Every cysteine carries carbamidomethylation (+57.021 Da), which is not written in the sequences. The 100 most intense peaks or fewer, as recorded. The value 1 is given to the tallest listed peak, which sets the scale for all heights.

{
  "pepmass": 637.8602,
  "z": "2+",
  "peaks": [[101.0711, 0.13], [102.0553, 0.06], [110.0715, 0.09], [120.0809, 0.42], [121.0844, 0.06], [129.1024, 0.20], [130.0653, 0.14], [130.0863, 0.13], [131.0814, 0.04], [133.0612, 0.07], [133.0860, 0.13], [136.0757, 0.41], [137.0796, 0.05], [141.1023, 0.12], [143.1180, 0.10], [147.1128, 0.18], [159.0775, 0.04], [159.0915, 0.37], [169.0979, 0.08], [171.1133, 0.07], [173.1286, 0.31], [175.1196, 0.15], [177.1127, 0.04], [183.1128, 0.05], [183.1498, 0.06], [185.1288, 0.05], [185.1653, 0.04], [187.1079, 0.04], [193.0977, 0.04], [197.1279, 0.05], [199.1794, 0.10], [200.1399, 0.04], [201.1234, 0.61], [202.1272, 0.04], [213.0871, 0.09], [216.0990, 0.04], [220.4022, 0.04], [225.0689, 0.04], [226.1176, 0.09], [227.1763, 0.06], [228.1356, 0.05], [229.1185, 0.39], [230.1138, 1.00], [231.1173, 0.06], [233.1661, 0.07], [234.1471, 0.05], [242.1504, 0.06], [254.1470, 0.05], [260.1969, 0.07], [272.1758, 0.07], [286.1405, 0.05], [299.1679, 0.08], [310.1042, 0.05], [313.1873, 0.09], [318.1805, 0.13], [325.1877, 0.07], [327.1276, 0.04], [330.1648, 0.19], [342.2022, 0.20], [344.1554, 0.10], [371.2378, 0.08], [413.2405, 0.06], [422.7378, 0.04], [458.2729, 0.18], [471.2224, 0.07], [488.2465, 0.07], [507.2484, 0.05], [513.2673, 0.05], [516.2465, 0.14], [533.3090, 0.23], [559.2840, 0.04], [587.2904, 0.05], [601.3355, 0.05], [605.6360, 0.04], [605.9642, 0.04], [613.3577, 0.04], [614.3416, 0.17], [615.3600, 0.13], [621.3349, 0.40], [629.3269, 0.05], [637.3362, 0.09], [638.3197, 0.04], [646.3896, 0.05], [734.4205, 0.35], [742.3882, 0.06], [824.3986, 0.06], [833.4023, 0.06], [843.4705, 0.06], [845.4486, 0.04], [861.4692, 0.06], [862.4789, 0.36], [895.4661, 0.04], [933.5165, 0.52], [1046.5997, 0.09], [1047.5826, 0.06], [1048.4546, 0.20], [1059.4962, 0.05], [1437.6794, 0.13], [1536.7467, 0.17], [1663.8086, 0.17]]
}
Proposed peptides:
* DLLAQLYSPVR (prob. 99%)
PTMs: none
Explained intensity: 34%
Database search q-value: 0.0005
Residues the ladder does not order: D1-L2, P9-V10
Peak assignments:
ion	m/z
y1	175.12
y3	371.24
y4	458.27
y5	621.33
y6	734.42
y7	862.48
y8	933.52
y9	1046.60
b2	229.12
b3	342.20
b4	413.24
y7-NH3	845.45
y7-H2O 2+	422.74
a2	201.12
LAQ internal	313.19
imm. Q	101.07
imm. Y	136.08
imm. Y isotope	137.08
a2 isotope	202.13

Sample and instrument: The peptides result from digestion with trypsin. Where isotope peaks gave a fragment's charge, it was converted to its singly charged m/z.